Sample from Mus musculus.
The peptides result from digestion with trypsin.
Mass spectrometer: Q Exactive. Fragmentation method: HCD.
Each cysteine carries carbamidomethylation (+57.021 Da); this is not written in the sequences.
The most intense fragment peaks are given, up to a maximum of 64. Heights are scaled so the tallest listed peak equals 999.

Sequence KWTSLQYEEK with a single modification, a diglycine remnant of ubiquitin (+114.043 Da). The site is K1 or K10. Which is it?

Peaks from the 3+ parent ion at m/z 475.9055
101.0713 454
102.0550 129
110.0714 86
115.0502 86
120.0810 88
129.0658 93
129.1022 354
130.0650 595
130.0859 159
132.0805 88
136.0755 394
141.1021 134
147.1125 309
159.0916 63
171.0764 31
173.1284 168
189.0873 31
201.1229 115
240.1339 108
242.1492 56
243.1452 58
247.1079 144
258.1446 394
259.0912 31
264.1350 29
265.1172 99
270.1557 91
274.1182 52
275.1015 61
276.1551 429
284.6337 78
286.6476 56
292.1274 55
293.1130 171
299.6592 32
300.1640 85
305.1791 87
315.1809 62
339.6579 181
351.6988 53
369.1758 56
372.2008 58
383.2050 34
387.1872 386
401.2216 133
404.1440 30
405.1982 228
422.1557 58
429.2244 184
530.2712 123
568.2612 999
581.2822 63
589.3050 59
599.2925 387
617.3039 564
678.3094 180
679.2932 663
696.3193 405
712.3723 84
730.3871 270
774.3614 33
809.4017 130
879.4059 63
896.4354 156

The modification is assigned to K1: K[+114.0429]WTSLQYEEK. A fit to y2 at 276.1551, y4 at 568.2612 and b4 at 617.3039 is obtained with K1 and not with K10.

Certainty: 0.99
Fragment annotation: y1 (147.1125), y2 (276.1551), y3 (405.1982), y4 (568.2612), y4^2 (284.6337), y5 (696.3193), y6 (809.4017), y7 (896.4354), b2 (429.2244), b3 (530.2712), b4 (617.3039), b5 (730.3871), y1-H2O (129.1022), y1-NH3 (130.0859), y2-H2O (258.1446), y3-H2O (387.1872), y5-H2O (678.3094), y5-NH3 (679.2932), y5-H2O^2 (339.6579), y7-NH3 (879.4059), b4-H2O (599.2925), b5-H2O (712.3723), a4 (589.3050), int TS-H2O (171.0764), int SL-CO (173.1284), int TS (189.0873), int SL (201.1229), int LQ (242.1492), int EE (259.0912), int QY-CO (264.1350), int YE-CO (265.1172), int YE-H2O (275.1015), int QY (292.1274), int YE (293.1130), int YEE-H2O (404.1440), int YEE (422.1557), immonium Q (101.0713), immonium E (102.0550), immonium Y (136.0755), immonium W (159.0916)